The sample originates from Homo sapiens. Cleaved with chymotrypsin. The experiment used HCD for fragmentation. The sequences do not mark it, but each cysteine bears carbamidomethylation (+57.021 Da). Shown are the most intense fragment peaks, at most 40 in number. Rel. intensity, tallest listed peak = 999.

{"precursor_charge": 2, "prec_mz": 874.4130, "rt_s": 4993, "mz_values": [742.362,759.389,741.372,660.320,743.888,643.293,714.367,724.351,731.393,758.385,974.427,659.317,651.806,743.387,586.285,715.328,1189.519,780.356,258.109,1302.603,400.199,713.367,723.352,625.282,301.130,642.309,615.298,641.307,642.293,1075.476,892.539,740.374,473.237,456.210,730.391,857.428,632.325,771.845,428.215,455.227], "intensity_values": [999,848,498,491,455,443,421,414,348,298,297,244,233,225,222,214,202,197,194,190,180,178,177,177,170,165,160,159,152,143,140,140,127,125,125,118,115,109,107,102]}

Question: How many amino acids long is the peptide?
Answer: The peptide is 15 residues long.

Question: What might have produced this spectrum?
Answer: DNKDLECVTNLQEVA
Certainty: 0.99

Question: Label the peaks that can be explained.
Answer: 586.285 (b5), 715.328 (b6), 974.427 (b8), 1075.476 (b9), 1189.519 (b10), 1302.603 (b11), 651.806 (b11^2), 780.356 (b13^2), 428.215 (y4-H2O), 643.293 (b11-NH3^2), 771.845 (b13-NH3^2)